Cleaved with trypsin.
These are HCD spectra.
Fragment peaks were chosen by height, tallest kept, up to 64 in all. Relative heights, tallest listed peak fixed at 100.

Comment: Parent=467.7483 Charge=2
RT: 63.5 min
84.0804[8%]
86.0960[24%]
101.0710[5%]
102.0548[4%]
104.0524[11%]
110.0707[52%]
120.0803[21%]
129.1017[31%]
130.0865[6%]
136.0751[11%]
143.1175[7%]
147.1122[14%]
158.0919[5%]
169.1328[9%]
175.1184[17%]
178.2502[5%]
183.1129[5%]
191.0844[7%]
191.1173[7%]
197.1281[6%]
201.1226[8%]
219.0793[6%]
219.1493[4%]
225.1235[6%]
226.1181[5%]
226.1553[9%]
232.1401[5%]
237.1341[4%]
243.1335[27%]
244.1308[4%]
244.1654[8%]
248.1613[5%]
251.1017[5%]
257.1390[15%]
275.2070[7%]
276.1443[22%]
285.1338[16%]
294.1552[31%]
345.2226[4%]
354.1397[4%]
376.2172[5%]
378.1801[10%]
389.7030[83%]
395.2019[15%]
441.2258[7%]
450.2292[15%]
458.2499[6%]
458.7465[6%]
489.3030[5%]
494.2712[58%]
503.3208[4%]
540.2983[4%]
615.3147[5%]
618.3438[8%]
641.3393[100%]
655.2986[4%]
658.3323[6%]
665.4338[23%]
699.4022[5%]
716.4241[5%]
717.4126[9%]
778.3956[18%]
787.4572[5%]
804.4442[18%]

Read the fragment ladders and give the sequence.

The neutral mass of the precursor (m/z 467.7483, 2+) is 933.482 Da.

y series (read from the C-terminus; start 19.018, water plus a proton):
y1 175.1184: +156.1006 = R
y2 232.1401: +57.0217 = G
y3 395.2019: +163.0618 = Y
y4 494.2712: +99.0693 = V
y5 641.3393: +147.0681 = F
y6 778.3956: +137.0563 = H
From: last y ion; to: whole peptide (MH+); difference: 156.09 = a gap consistent with R, or G + V

The b series goes from the N-terminus, and its starting value is a proton (1.007):
b(n) 294.1552: +293.1479 = a gap consistent with H + R
b(n) 441.2258: +147.0706 = F

The steps fix <gap 156.09>HFVYGR, where a mass stands for residues that they leave open.

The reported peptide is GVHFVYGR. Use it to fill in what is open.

156.09 Da is GV, whose residues add up to 156.090.
Whole peptide: calculated 933.482 Da, measured 933.482.

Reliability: near certain
Fragment assignments:
175.1184	y1 +R
232.1401	y2 +G
395.2019	y3 +Y
494.2712	y4 +V
641.3393	y5 +F
778.3956	y6 +H
389.7030	y6 2+
294.1552	b3 +GVH
441.2258	b4 +F
158.0919	y1-NH3
378.1801	y3-NH3
276.1443	b3-H2O
129.1017	a2
458.7465	prec-H2O 2+
237.1341	internal VH
257.1390	internal HF-CO
285.1338	internal HF
110.0707	imm. H
120.0803	imm. F
136.0751	imm. Y